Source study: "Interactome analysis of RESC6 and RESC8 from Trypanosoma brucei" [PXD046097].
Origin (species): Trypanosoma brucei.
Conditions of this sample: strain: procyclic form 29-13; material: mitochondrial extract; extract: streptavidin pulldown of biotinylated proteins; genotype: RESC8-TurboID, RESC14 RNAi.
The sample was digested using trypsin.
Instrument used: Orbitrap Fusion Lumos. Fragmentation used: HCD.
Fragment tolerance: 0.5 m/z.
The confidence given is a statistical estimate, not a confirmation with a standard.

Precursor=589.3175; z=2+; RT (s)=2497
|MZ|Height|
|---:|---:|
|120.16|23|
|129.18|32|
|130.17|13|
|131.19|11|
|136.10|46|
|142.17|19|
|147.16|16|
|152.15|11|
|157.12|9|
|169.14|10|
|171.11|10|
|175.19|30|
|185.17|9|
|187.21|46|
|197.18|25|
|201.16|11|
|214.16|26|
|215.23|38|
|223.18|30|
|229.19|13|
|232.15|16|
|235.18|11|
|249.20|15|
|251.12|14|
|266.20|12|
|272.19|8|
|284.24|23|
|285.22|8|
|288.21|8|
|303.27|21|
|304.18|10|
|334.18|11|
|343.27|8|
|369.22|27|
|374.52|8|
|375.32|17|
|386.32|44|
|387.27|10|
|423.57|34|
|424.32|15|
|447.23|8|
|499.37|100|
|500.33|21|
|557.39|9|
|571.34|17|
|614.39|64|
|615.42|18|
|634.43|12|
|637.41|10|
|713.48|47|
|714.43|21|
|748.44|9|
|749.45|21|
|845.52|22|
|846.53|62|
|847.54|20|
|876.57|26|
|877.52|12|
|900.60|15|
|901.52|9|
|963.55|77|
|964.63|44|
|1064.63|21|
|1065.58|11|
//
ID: LTSYVDLPNR (0.99)
Mods: none
Chemical formula: C52H84N14O17
Theoretical neutral mass: 1176.6139 Da
Precursor error: +5.6 ppm
Cleavages seen: 8 of 9
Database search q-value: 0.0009
Protein: EF-hand domain-containing protein (Tb03.28C22.770, Q57WB1)
Protein's organism: Trypanosoma brucei
Explained peaks: [(499.37, "y4"), (963.55, "y8"), (614.39, "y5"), (713.48, "y6"), (136.10, "imm. Y"), (187.21, "a2"), (386.32, "y3"), (964.63, "y8 isotope"), (215.23, "b2"), (175.19, "y1"), (369.22, "y3-NH3"), (876.57, "y7"), (197.18, "b2-H2O"), (284.24, "b3-H2O"), (500.33, "y4 isotope"), (1064.63, "y9"), (714.43, "y6 isotope"), (615.42, "y5 isotope"), (877.52, "y7 isotope"), (1065.58, "y9 isotope"), (387.27, "y3 isotope"), (157.12, "y1-H2O"), (272.19, "y2-NH3"), (447.23, "b4-H2O")]